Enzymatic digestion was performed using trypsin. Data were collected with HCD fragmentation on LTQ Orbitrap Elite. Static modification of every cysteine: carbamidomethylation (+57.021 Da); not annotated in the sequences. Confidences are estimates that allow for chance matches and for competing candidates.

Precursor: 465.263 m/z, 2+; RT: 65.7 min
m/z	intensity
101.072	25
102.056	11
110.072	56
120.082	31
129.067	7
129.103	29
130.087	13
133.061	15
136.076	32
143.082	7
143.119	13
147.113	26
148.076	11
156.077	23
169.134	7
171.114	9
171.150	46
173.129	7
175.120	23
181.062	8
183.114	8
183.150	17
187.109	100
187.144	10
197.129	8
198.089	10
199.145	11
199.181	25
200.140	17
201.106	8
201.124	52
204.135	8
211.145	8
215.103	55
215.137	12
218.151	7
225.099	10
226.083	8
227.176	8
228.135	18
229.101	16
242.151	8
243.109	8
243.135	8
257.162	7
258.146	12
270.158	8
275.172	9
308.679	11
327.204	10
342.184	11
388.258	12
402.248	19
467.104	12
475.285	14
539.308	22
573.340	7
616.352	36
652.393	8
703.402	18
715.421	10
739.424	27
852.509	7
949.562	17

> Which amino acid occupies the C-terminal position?
Lysine, written K.

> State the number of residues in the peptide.
The peptide has 8 residues.

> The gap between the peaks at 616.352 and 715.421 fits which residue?
Here the gap is 99.069, a match for valine (V) with its residue mass of 99.068.

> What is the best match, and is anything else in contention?
1. DVVPMLQK: 99%

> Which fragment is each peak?
101.072 is Q immonium, 129.103 is y1-H2O+, 130.087 is y1-NH3+, 147.113 is y1+, 187.109 is a2+, 215.103 is b2+, 257.162 is y2-H2O+, 258.146 is y2-NH3+, 275.172 is y2+, 308.679 is y5++, 342.184 is PML internal, 388.258 is y3+, 616.352 is y5+, 715.421 is y6+
Apparently also in the isolation window: VVQNPLSLHAVGR/3 at m/z 463.94, with 175.120 is y1+, 199.145 is b2+, 327.204 is b3+, 402.248 is y4+, 539.308 is y5+, 652.393 is y6+, 739.424 is y7+, 852.509 is y8+, 949.562 is y9+